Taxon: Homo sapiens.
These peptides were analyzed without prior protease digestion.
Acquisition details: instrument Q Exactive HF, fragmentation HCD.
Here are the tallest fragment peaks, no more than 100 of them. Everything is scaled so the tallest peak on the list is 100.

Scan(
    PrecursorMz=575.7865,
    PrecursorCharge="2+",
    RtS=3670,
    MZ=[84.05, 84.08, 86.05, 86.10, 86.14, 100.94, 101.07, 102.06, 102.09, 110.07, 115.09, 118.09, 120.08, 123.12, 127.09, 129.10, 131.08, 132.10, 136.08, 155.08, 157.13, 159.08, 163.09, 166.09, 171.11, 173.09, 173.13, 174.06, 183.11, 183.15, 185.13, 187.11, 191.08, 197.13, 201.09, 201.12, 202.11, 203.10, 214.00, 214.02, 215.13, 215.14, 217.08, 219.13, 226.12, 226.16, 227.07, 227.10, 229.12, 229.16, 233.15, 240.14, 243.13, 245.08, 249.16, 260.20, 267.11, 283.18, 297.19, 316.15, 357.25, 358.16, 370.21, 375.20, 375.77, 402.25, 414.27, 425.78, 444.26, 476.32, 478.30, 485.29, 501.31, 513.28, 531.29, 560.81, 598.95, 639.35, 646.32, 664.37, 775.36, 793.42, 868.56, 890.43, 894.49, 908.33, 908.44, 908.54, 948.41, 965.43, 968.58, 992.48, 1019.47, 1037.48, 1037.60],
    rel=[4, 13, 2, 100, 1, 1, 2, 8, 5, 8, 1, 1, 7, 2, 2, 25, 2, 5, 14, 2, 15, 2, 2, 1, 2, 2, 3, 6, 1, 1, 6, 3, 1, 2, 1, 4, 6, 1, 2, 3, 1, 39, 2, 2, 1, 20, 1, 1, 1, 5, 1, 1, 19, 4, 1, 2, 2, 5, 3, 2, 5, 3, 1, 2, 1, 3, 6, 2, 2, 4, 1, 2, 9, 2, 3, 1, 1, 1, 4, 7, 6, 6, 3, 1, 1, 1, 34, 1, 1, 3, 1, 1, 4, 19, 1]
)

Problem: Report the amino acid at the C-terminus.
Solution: Leucine or isoleucine (L/I).

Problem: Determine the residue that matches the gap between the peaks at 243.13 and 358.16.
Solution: Subtraction gives 115.03, which matches the residue mass of aspartate (D) (115.03).

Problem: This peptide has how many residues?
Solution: Number of residues: 10.

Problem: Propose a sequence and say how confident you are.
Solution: IEDEYSGPKL - 99%

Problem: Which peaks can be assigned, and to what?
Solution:
  132.10 y1 +L
  260.20 y2 +K
  357.25 y3 +P
  414.27 y4 +G
  501.31 y5 +S
  664.37 y6 +Y
  793.42 y7 +E
  908.44 y8 +D
  1037.48 y9 +E
  243.13 b2 +IE
  358.16 b3 +D
  1019.47 b9
  890.43 y8-H2O
  215.14 a2
  127.09 internal-GP-CO
  155.08 internal-GP
  217.08 internal-ED-CO
  226.16 internal-PK
  227.07 internal-ED-H2O
  245.08 internal-ED
  283.18 internal-GPK
  370.21 internal-SGPK
  84.05 E-H2O immonium
  84.08 K-NH3 immonium
  86.10 L/I immonium
  102.06 E immonium
  136.08 Y immonium

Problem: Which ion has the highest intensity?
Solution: m/z 86.10 = L/I immonium; the immonium ion of leucine or isoleucine.

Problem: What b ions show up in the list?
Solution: b2, b3 and b9.

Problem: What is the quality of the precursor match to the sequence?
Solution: By calculation the m/z is 575.7850, which means an error of +2.7 ppm.